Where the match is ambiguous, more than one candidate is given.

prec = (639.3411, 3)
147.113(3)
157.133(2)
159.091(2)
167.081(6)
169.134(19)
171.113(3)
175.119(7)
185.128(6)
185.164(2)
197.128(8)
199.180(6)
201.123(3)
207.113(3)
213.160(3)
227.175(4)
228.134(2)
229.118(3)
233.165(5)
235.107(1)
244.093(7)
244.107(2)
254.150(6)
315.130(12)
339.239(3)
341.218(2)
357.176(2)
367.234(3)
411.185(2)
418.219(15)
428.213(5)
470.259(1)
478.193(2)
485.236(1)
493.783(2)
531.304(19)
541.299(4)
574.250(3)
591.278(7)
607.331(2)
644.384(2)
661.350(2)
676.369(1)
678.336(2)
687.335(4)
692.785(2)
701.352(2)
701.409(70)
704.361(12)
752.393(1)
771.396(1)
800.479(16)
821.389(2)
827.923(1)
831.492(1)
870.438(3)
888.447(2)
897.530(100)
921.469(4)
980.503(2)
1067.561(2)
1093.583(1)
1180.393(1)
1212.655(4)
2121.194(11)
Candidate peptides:
1) ILNEAYPSMPVGIIGWR (99%)
PTMs: none
Intensity explained: 80%
Cleavages seen: 13 of 16
Organism: Mus musculus
Neutral mass: 1915.001 Da
Order not fixed by the main ion series: P7-S8, G15-W16
Peak labels: 159.091 is immonium W, 169.134 is internal-PV-CO, 171.113 is internal-GI, 175.119 is y1, 197.128 is internal-PV, 199.180 is a2, 207.113 is internal-AY-CO, 227.175 is b2, 228.134 is internal-LN, 235.107 is internal-AY, 244.093 is internal-NE, 244.107 is internal-GW, 254.150 is internal-PVG, 315.130 is internal-NEA, 341.218 is b3, 357.176 is internal-LNE, 367.234 is internal-PVGI, 418.219 is y3, 428.213 is internal-LNEA, 470.259 is b4, 478.193 is internal-NEAY, 531.304 is y4, 541.299 is b5, 644.384 is y5, 676.369 is a6, 687.335 is b6-NH3, 701.409 is y6, 704.361 is b6, 800.479 is y7, 870.438 is b8-H2O, 888.447 is b8, 897.530 is y8, 1212.655 is y11

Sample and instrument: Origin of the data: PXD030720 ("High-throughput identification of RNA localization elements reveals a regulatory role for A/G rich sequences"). The sample comes from Mus musculus. Recorded for this sample: material: RNA pull-down eluate from differentiated neuronal cell lysate; extract: desthiobiotinylated RNA affinity purification. Proteins were digested with trypsin. These spectra were measured on Q Exactive HF. These are deconvoluted peaks, so an ion of higher charge, the precursor included, can appear at its 1+ m/z.